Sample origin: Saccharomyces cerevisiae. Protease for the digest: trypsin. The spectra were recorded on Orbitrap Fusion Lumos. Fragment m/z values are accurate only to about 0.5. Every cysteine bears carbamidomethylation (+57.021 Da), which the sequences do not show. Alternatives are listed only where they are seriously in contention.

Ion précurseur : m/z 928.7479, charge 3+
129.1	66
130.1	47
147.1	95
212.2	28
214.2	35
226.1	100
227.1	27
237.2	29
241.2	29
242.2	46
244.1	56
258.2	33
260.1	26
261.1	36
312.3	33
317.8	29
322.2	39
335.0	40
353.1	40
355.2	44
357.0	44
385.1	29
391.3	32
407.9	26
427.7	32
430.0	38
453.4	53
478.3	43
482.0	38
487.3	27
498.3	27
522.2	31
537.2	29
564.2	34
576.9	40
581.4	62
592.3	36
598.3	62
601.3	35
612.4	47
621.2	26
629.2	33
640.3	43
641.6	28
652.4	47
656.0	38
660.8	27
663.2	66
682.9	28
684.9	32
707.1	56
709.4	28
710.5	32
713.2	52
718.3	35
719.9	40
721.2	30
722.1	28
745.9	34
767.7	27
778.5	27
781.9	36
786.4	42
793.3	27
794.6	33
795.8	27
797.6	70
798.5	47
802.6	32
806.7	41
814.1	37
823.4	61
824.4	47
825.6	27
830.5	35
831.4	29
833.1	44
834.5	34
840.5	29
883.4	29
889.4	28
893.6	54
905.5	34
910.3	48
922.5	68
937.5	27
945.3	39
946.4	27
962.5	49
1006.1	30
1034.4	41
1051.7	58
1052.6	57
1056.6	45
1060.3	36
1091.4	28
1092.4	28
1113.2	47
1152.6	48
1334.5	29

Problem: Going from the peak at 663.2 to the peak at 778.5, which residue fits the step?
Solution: The interval measures 115.3 and matches aspartate (D), residue mass 115.0.

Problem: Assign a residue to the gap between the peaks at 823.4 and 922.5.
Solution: Gap: 99.1 | Match: valine (V) | Residue mass: 99.1

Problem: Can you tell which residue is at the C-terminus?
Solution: The residue is lysine (K).

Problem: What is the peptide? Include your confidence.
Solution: KLNNQPQVETEANEES(+79.97)DDANSMIK (confidence 0.98)

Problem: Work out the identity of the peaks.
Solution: {"y1": 147.1, "b8": 922.5, "y6": 663.2, "y1-H2O": 129.1, "b5": 598.3, "b7": 823.4, "y8": 893.6, "y9-H3PO4": 962.5, "b10": 1152.6, "b2 or y2-H2O": 242.2, "y4": 478.3, "b10++": 576.9, "y5": 592.3, "y9": 1060.3, "a2": 214.2, "y3": 391.3, "y12-H3PO4 or b12-H2O": 1334.5, "y10-H3PO4": 1091.4, "y7": 778.5, "b16-H2O++": 937.5, "y2": 260.1}

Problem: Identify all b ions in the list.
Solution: b5, b7, b8 and b10.

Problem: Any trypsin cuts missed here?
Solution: 1, on the C-terminal side of K1.